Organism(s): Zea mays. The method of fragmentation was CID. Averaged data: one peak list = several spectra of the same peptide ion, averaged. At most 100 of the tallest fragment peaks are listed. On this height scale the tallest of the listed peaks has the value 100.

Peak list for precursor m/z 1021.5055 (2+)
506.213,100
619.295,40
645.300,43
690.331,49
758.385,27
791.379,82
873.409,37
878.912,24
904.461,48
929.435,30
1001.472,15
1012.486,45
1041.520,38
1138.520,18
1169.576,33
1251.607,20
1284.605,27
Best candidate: ALTTEEIDQHLTAISERD
Match probability: 0.99
Modified residues: none
Molecular formula: C85H140N24O34
Monoisotopic mass: 2040.9964 Da
Bond coverage: 11 of 17
Order taken from the database: A1-L2, T4-E6, S15-D18
Peak assignments:
y4: 506.213
y5: 619.295
b6: 645.300
y6: 690.331
b7: 758.385
y7: 791.379
b8: 873.409
y15++: 878.912
y8: 904.461
y16++: 929.435
b9: 1001.472
prec-H2O++: 1012.486
y9: 1041.520
b10: 1138.520
y10: 1169.576
b11: 1251.607
y11: 1284.605